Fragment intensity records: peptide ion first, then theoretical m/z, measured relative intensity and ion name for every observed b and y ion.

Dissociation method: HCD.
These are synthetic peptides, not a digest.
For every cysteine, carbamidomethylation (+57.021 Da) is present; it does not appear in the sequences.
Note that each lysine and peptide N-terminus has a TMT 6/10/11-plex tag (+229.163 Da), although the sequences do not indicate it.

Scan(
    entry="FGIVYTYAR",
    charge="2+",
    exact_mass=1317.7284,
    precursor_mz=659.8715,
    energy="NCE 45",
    MZ=[175.119, 246.156, 377.239, 409.219, 434.260, 510.267, 547.344, 646.413, 673.330, 772.399, 809.476, 910.524, 942.504],
    RelativeIntensity=[100, 11, 20, 9, 47, 6, 83, 49, 6, 4, 14, 3, 6],
    assignment=["y1", "y2", "b1", "y3", "b2", "y4", "b3", "b4", "y5", "y6", "b5", "b6", "y8"]
)

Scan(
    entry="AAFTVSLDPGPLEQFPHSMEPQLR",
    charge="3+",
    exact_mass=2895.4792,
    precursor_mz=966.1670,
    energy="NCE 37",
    MZ=[175.119, 288.203, 301.207, 372.244, 499.248, 513.314, 519.313, 547.774, 620.361, 642.357, 719.429, 773.397, 806.461, 854.927, 860.429, 919.545, 931.965, 997.488, 1034.572, 1094.541, 1131.625, 1188.646, 1241.609, 1285.699, 1369.668, 1498.711, 1611.795, 1862.922],
    RelativeIntensity=[20, 4, 22, 24, 15, 54, 28, 8, 46, 10, 36, 13, 36, 3, 37, 10, 8, 14, 100, 84, 3, 15, 20, 2, 8, 7, 3, 3],
    assignment=["y1", "y2", "b1", "b2", "y8²⁺", "y4", "b3", "y9²⁺", "b4", "y5", "b5", "y6", "b6", "y14²⁺", "y7", "b7", "y16²⁺", "y8", "b8", "y9", "b9", "b10", "y10", "b11", "y11", "y12", "y13", "y16"]
)

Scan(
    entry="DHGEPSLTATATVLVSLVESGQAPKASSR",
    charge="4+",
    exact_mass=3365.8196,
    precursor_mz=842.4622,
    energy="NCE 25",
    MZ=[483.248, 533.772, 565.828, 569.291, 609.344, 619.814, 655.333, 668.320, 673.865, 705.857, 723.399, 755.391, 779.941, 811.933, 823.457, 861.467, 872.991, 904.983, 929.533, 979.068, 1029.591, 1065.110, 1115.634, 1151.152, 1201.676],
    RelativeIntensity=[8, 17, 17, 17, 17, 25, 17, 17, 17, 33, 50, 17, 25, 50, 83, 17, 75, 8, 100, 25, 58, 17, 33, 17, 8],
    assignment=["b7²⁺", "b8²⁺", "y9²⁺", "b9²⁺", "y10²⁺", "b10²⁺", "b11²⁺", "b4", "y11²⁺", "b12²⁺", "y12²⁺", "b13²⁺", "y13²⁺", "b14²⁺", "y14²⁺", "b15²⁺", "y15²⁺", "b16²⁺", "y16²⁺", "y17²⁺", "y18²⁺", "y19²⁺", "y20²⁺", "y21²⁺", "y22²⁺"]
)

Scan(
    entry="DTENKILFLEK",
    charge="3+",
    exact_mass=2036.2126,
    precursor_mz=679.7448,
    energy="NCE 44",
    MZ=[345.197, 376.276, 446.245, 505.318, 523.798, 575.287, 580.340, 618.402, 636.882, 674.952, 689.330, 710.416, 731.974, 765.471, 766.958, 831.479, 847.019, 878.555, 991.639, 1046.588, 1159.672, 1272.756],
    RelativeIntensity=[79, 100, 25, 54, 88, 32, 67, 41, 45, 4, 25, 26, 5, 42, 5, 4, 5, 30, 10, 7, 5, 3],
    assignment=["b1", "y1", "b2", "y2", "b5²⁺", "b3", "b6²⁺", "y3", "b7²⁺", "y7²⁺", "b4", "b8²⁺", "y8²⁺", "y4", "b9²⁺", "b10²⁺", "y10²⁺", "y5", "y6", "b5", "b6", "b7"]
)